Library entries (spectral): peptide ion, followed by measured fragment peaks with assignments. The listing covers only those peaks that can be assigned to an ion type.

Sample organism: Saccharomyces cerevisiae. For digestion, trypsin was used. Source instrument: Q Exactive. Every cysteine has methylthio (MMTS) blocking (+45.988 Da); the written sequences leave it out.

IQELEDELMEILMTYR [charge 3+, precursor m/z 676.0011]
<pre>
'175.12','47' "y1"
'215.14','13' "int(EL-CO)"
'233.10','11' "int(MT)"
'242.15','10' "b2"
'243.13','15' "int(EL)"
'261.09','15' "int(ME)"
'265.12','11' "int(TY)"
'338.18','13' "y2"
'356.22','14' "int(EIL)"
'358.16','13' "int(LED)"
'371.19','15' "b3"
'439.23','41' "y3"
'487.20','14' "int(ELED)"
'570.27','100' "y4"
'683.35','95' "y5"
'796.44','66' "y6"
'857.39','52' "b7"
'925.48','50' "y7"
</pre>
Reliability: confident, 99%